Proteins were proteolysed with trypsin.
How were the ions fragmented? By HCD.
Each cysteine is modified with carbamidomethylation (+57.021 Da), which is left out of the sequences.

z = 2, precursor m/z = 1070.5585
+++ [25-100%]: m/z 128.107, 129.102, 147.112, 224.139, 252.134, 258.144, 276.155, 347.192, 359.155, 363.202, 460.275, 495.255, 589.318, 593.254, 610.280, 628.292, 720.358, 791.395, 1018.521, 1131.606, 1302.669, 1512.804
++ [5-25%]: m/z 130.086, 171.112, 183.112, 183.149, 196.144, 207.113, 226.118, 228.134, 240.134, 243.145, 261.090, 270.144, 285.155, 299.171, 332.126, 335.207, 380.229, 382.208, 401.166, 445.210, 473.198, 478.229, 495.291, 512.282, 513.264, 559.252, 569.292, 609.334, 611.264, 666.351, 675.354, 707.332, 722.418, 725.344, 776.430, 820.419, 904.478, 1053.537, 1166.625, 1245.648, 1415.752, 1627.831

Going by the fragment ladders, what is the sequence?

With m/z 1070.5585 and charge 2+, the precursor has a neutral mass of 2139.102 Da.

Series: y; read from: C-terminus; start: water plus a proton (19.018):
y1 147.112: +128.094 = K
y2 276.155: +129.043 = E
y3 347.192: +71.037 = A
y4 460.275: +113.083 = L/I
y5 589.318: +129.043 = E
y6 720.358: +131.040 = M
y7 791.395: +71.037 = A
y8 904.478: +113.083 = L/I
y9 1018.521: +114.043 = N
y10 1131.606: +113.085 = L/I
y11 1245.648: +114.042 = N
y12 1302.669: +57.021 = G
y13 1415.752: +113.083 = L/I
y14 1512.804: +97.052 = P
y15 1627.831: +115.027 = D
Whole peptide (MH+) minus the last y ion: 512.28 = an unassigned stretch

b ladder (N-terminus first), start = proton (1.007):
b? 270.144: +269.137 = an unassigned stretch
b? 513.264: +243.120 = a gap that fits D + K, or G + W, or R + S (order open)
b? 628.292: +115.028 = D
b? 725.344: +97.052 = P

From these steps alone: <gap 269.137><gap 243.120>DPLGNLNLAMELAEK. Leu and Ile weigh the same, so both are written L.

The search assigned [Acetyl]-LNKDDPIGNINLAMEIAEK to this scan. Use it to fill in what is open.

The gap of 269.137 is [Acetyl]-LN, calculated 269.138.
The gap of 243.120 is KD, calculated 243.122.
Whole peptide: calculated 2139.088 Da, measured 2139.102.

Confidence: 99%
Fragment ions: 347.192 is y3, 610.280 is b5-H2O, 1512.804 is y14, 1302.669 is y12, 252.134 is b2-H2O, 460.275 is y4, 791.395 is y7, 129.102 is y1-H2O, 720.358 is y6, 1018.521 is y9, 258.144 is y2-H2O, 495.255 is b4-H2O, 589.318 is y5, 276.155 is y2, 147.112 is y1, 628.292 is b5, 1131.606 is y10, 359.155 is int(KDD), 128.107 is a1, 904.478 is y8, 228.134 is int(NI), 130.086 is y1-NH3, 445.210 is int(LAME), 495.291 is int(PIGNI), 1245.648 is y11, 820.419 is b7-H2O, 380.229 is b3-H2O, 611.264 is b5-NH3, 261.090 is int(ME), 1627.831 is y15, 270.144 is b2, 382.208 is int(PIGN), 332.126 is int(AME), 513.264 is b4, 473.198 is int(NKDD), 171.112 is int(IG), 666.351 is b12-H2O++, 707.332 is b6-H2O, 299.171 is int(NLA), 1415.752 is y13, 675.354 is b12++, 609.334 is int(PIGNIN), 243.145 is int(NK), 285.155 is int(IGN), 725.344 is b6